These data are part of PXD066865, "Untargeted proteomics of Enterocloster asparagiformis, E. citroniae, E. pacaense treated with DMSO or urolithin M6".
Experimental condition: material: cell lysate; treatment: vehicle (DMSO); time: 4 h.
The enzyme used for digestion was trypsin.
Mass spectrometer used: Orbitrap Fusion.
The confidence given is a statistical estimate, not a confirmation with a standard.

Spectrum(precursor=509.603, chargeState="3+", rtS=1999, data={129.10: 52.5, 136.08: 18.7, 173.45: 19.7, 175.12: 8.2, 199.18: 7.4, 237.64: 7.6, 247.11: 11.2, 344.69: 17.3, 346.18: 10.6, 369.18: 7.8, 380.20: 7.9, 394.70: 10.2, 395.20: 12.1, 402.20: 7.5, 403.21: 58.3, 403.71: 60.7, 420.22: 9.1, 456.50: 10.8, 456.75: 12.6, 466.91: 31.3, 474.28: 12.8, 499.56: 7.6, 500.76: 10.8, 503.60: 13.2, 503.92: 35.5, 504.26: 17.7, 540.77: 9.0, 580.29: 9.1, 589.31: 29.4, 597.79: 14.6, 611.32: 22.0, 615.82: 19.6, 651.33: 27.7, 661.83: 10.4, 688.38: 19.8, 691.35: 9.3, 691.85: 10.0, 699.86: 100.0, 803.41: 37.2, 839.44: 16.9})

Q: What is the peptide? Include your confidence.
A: KPAAENIDVDKNGR
Confidence: 99%
Close rivals: none

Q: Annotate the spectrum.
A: 175.12 (y(1)), 237.64 (y(4) 2+), 344.69 (y(6) 2+), 346.18 (y(3)), 369.18 (int PAAE), 402.20 (y(7) 2+), 420.22 (b(8) 2+), 466.91 (y(13) 3+), 474.28 (y(4)), 503.60 (p-H2O 3+), 580.29 (y(10) 2+), 589.31 (y(5)), 611.32 (b(6)), 615.82 (y(11) 2+), 651.33 (y(12) 2+), 688.38 (y(6)), 691.35 (y(13)-NH3 2+), 691.85 (y(13)-NH3 2+ isotope), 699.86 (y(13) 2+), 803.41 (y(7)), 839.44 (b(8))